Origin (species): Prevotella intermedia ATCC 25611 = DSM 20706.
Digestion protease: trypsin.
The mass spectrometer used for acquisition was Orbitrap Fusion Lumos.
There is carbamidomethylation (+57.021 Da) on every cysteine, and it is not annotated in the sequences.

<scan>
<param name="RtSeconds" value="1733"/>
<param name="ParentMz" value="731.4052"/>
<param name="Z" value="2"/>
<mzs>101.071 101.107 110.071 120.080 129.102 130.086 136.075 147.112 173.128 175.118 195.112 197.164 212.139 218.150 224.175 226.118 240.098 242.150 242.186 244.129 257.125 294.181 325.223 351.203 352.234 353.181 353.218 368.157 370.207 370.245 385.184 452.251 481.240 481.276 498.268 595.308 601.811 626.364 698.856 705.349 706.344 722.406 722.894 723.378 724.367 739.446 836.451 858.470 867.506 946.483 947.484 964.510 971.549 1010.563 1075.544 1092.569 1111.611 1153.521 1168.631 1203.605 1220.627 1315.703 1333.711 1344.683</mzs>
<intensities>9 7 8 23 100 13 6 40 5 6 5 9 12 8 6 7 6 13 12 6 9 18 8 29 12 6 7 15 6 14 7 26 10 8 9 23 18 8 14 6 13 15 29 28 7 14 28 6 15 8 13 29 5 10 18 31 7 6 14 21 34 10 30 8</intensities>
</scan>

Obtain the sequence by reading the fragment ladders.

Precursor m/z 731.4052 at 2+ works out to 1460.796 Da neutral mass.

Beginning at water plus a proton (19.018), read the y ions from the C-terminus:
y1 147.112: +128.094 = K
y2 294.181: +147.069 = F
y3 351.203: +57.022 = G
y4 452.251: +101.048 = T
y5 595.308: +143.057 = E(+14.02)
y7 836.451: +241.143 = possibly L/I + Q (order not shown)
y8 964.510: +128.059 = Q
y9 1092.569: +128.059 = Q
y10 1220.627: +128.058 = Q
y11 1333.711: +113.084 = L/I
Last y -> MH+ (whole peptide): 128.09 = K

b ions read from the N-terminal end; the starting point is a proton (1.007):
b2 242.186: +241.179 = possibly K + L/I (order not shown)
b3 370.245: +128.059 = Q
b5 626.364: +256.119 = a gap consistent with Q + Q
b6 739.446: +113.082 = L/I
b7 867.506: +128.060 = Q
b8 1010.563: +143.057 = E(+14.02)
b9 1111.611: +101.048 = T
b10 1168.631: +57.020 = G
b11 1315.703: +147.072 = F
Remainder from the last b ion to MH+ minus water: 128.09 = K

matched_peptide = KLQQQLQE[Methyl]TGFK; calculated_mass = 1460.799 Da. Caveat: nothing in these steps tells L from I.

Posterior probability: 90%
Peak annotations: {"129.102": "y1-H2O+", "147.112": "y1+", "1220.627": "y10+", "1092.569": "y9+", "1333.711": "y11+", "722.894": "prec-NH3++", "351.203": "y3+", "964.510": "y8+", "836.451": "y7+", "452.251": "y4+", "120.080": "immonium F", "595.308": "y5+", "1203.605": "y10-NH3+", "1075.544": "y9-NH3+", "294.181": "y2+", "601.811": "y10-H2O++", "722.406": "prec-H2O++", "867.506": "b7+", "1168.631": "b10+", "370.245": "b3+", "739.446": "b6+", "706.344": "y6-NH3+", "242.150": "int LQ", "130.086": "y1-NH3+", "947.484": "y8-NH3+", "352.234": "b3-H2O+", "242.186": "b2+", "1315.703": "b11+", "1010.563": "b8+", "101.071": "immonium Q", "498.268": "int LQQQ", "257.125": "int QQ", "481.276": "b4-NH3+", "626.364": "b5+", "353.218": "b3-NH3+", "1111.611": "b9+", "385.184": "int QQQ", "101.107": "a1+", "224.175": "b2-H2O+", "370.207": "int LQQ", "353.181": "y6-H2O++"}